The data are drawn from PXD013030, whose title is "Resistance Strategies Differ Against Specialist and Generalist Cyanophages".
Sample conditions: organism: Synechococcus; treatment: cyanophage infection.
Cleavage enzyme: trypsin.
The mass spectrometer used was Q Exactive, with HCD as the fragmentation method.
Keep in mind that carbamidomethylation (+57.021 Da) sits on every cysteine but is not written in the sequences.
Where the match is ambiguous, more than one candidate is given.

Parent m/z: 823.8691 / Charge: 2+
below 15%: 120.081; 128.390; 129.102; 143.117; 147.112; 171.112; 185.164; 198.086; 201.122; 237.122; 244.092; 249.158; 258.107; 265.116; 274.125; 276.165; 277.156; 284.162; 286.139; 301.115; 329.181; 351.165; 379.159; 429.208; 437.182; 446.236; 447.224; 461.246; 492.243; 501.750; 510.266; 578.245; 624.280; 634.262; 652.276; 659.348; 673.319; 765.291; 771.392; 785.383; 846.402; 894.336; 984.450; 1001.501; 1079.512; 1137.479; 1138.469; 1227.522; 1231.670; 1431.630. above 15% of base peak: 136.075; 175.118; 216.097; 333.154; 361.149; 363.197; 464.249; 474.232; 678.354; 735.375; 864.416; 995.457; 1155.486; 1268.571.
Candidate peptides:
1. GGTYLCMEGPAFSTR - 0.99
PTMs: only the fixed ones; Explained intensity: 77%; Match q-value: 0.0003
Annotated peaks: Imm-F (120.081) | Imm-Y (136.075) | y1 (175.118) | b3-H2O (198.086) | b3 (216.097) | int TY-CO (237.122) | int YL-CO (249.158) | int TY (265.116) | y2 (276.165) | int YL (277.156) | a4 (351.165) | b4-H2O (361.149) | y3 (363.197) | b4 (379.159) | int YLC (437.182) | a5 (464.249) | b5-H2O (474.232) | b5 (492.243) | y4 (510.266) | y10++ (578.245) | a6 (624.280) | b6-H2O (634.262) | b6 (652.276) | y6 (678.354) | y7 (735.375) | y8-H2O (846.402) | y8 (864.416) | b8-H2O (894.336) | y9 (995.457) | y10-NH3 (1138.469) | y10 (1155.486) | y11 (1268.571) | y12 (1431.630)